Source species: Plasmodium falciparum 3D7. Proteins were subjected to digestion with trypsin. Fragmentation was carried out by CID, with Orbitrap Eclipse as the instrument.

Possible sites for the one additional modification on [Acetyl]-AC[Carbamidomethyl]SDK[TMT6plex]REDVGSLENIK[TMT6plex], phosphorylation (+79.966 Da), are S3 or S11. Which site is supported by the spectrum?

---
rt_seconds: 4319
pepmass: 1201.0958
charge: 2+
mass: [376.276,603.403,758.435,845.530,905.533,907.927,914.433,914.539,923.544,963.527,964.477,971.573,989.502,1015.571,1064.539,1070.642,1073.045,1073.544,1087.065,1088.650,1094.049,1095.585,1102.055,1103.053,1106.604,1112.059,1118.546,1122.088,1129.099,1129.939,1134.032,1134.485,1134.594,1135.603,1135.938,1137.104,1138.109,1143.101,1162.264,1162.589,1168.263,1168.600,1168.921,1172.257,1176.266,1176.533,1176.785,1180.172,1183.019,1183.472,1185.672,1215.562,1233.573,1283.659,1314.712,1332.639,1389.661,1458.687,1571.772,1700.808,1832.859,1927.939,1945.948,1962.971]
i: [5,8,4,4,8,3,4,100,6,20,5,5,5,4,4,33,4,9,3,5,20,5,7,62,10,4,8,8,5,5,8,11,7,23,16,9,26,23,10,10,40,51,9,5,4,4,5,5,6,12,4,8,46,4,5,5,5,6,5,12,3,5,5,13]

Modification site S11, peptide [Acetyl]-AC[Carbamidomethyl]SDK[TMT6plex]REDVGS[Phospho]LENIK[TMT6plex]. There is a fit between y12^2+ at 963.527, b7 at 1118.546 and b8 at 1233.573 and S11, and none between y12^2+ at 963.527, b7 at 1118.546 and b8 at 1233.573 and S3.

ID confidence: near certain, 99%
Peak assignments:
y1	376.276
y3	603.403
y5	845.530
y12^2+	963.527
b6	989.502
b7	1118.546
b8	1233.573
b9	1332.639
b10	1389.661
y7-98	971.573
y8-98	1070.642
y9-98	1185.672
y10-98	1314.712
y14-98^2+	1015.571
y15-98^2+	1095.585
b8-18	1215.562
b11-98	1458.687
b12-98	1571.772
b13-98	1700.808
b14-98^2+	907.927
b15-98	1927.939
b15-98^2+	964.477
int DK[TMT6plex]RE	758.435